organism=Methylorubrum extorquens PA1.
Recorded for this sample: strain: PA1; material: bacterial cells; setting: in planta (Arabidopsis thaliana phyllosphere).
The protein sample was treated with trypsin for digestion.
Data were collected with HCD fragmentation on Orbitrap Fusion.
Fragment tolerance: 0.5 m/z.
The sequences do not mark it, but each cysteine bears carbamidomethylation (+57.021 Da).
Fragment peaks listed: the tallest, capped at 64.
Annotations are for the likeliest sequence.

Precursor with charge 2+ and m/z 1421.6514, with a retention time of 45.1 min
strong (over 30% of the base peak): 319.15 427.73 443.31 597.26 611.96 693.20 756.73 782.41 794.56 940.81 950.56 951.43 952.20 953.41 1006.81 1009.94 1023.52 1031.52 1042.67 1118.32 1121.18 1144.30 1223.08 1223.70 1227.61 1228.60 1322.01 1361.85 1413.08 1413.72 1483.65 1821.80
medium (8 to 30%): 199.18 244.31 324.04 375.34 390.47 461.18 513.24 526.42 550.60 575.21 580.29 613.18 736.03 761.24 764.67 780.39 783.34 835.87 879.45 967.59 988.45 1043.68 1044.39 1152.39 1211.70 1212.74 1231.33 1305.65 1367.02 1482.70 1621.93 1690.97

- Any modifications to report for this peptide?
  None.

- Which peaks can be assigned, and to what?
  319.15 y3 +TAK | 390.47 y4 +A | 461.18 y5 +A | 1023.52 y11 | 1152.39 y12 +E | 1223.70 y13 +A | 1482.70 y15 +MQ | 1223.08 y27++ | 526.42 b6 | 597.26 b7 +A | 782.41 b10 +GGA | 879.45 b11 +P | 950.56 b12 +A | 1690.97 b19 | 580.29 b7-NH3 | 764.67 y8 or b10-H2O | 1413.08 parent-H2O++ | 951.43 b12 M+1

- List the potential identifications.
  GKPDGAAGGAPAPTPDMQAEGMADTSAATAK
ID confidence: 0.99
Lower-ranked matches: none close

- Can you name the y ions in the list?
  y3, y4, y5, y11, y12, y13, y15 and y27.

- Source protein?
  Pyruvate dehydrogenase E1 component subunit beta (pdhB, A0A2N9AQK6), residues 94 to 124.

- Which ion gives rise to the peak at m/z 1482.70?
  Assignment for m/z 1482.70: y15, i.e. the last 15 residues (MQAEGMADTSAATAK), charge 1+.